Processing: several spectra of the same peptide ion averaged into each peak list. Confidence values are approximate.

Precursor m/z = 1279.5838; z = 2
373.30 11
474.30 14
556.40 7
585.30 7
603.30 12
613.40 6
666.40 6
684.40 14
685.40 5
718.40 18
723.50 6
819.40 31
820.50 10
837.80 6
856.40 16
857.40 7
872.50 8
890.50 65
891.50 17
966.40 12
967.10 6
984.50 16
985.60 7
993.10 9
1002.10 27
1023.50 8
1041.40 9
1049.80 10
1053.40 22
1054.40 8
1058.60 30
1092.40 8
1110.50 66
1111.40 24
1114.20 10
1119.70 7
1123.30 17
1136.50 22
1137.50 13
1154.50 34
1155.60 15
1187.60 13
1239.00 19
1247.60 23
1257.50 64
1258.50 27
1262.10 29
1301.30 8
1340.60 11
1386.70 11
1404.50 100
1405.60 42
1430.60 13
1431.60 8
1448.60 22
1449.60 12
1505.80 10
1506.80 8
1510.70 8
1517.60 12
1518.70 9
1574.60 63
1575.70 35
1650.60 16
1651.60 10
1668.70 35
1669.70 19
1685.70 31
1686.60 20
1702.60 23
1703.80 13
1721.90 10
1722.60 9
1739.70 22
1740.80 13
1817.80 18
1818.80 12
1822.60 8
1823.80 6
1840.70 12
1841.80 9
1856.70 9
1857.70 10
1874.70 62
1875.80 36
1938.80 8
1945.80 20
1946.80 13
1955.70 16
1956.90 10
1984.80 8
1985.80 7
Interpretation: ALEELGAGDQGIM[+15.9949]FGYATDETPEK
Confidence in the match: 0.99
Modified residues: oxidation on M13 | Bonds covered: 18 of 23 | Protein: S-adenosylmethionine synthase (sam1, O60198) | Species: Schizosaccharomyces pombe
Peak annotations: 474.30 is y4; 603.30 is y5; 718.40 is y6; 819.40 is y7; 890.50 is y8; 1053.40 is y9; 1110.50 is y10; 1257.50 is y11; 1404.50 is y12; 1517.60 is y13; 1574.60 is y14; 1702.60 is y15; 1817.80 is y16; 1874.70 is y17; 1945.80 is y18; 1002.10 is y19²⁺; 1058.60 is y20²⁺; 1187.60 is y22²⁺; 556.40 is b5; 613.40 is b6; 684.40 is b7; 856.40 is b9; 984.50 is b10; 1041.40 is b11; 1154.50 is b12; 1448.60 is b14; 1668.70 is b16; 1739.70 is b17; 1840.70 is b18; 1955.70 is b19; 1092.40 is y10-H2O; 1685.70 is y15-NH3; 1856.70 is y17-H2O; 1984.80 is y19-H2O; 666.40 is b7-H2O; 723.50 is b8-H2O; 966.40 is b10-H2O; 1023.50 is b11-H2O; 1136.50 is b12-H2O; 1430.60 is b14-H2O; 1650.60 is b16-H2O; 1938.80 is b19-NH3; 685.40 is b7 M+1; 820.50 is y7 M+1; 857.40 is b9 M+1; 891.50 is y8 M+1; 985.60 is b10 M+1; 1054.40 is y9 M+1; 1111.40 is y10 M+1; 1155.60 is b12 M+1; 1258.50 is y11 M+1; 1405.60 is y12 M+1; 1449.60 is b14 M+1; 1518.70 is y13 M+1; 1575.70 is y14 M+1; 1651.60 is b16-H2O M+1; 1669.70 is b16 M+1; 1686.60 is y15-NH3 M+1; 1740.80 is b17 M+1; 1818.80 is y16 M+1; 1841.80 is b18 M+1; 1875.80 is y17 M+1; 1946.80 is y18 M+1

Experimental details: The sample analysed here came from Schizosaccharomyces pombe. Precursors were fragmented using CID. The fragment scans are low resolution (about ±0.5 m/z).